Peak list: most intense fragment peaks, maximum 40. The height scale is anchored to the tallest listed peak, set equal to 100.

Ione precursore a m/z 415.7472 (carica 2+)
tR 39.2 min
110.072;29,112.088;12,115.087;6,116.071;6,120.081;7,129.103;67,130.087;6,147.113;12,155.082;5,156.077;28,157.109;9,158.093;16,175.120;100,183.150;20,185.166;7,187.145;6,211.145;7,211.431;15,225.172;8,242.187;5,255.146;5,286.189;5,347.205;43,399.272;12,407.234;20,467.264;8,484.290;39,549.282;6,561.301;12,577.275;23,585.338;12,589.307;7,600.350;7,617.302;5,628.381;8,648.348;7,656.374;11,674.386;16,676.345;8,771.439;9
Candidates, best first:
- RIVDTAR [99%]
PTMs: none
Elemental formula: C34H63N13O11
Calculated monoisotopic mass: 829.4770 Da
Precursor error: +3.4 ppm
Taxon: Drosophila melanogaster
Precursor neutral mass: 829.480 Da
Residues whose order the peaks leave open: V3-D4
Fragment annotation:
110.072;29 unassigned,112.088;12 imm R-NH3,115.087;6 unassigned,116.071;6 unassigned,120.081;7 unassigned,129.103;67 unassigned,130.087;6 unassigned,147.113;12 unassigned,155.082;5 unassigned,156.077;28 unassigned,157.109;9 y1-H2O,158.093;16 y1-NH3,175.120;100 y1,183.150;20 unassigned,185.166;7 unassigned,187.145;6 unassigned,211.145;7 unassigned,211.431;15 unassigned,225.172;8 unassigned,242.187;5 unassigned,255.146;5 unassigned,286.189;5 unassigned,347.205;43 y3,399.272;12 unassigned,407.234;20 prec-NH3++,467.264;8 b4-NH3,484.290;39 b4,549.282;6 unassigned,561.301;12 y5,577.275;23 unassigned,585.338;12 b5,589.307;7 unassigned,600.350;7 unassigned,617.302;5 unassigned,628.381;8 a6,648.348;7 unassigned,656.374;11 b6,674.386;16 y6,676.345;8 unassigned,771.439;9 unassigned

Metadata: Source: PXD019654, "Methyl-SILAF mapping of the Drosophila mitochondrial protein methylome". The sample analysed here came from Drosophila melanogaster. Digest: trypsin. Fragmentation technique: HCD.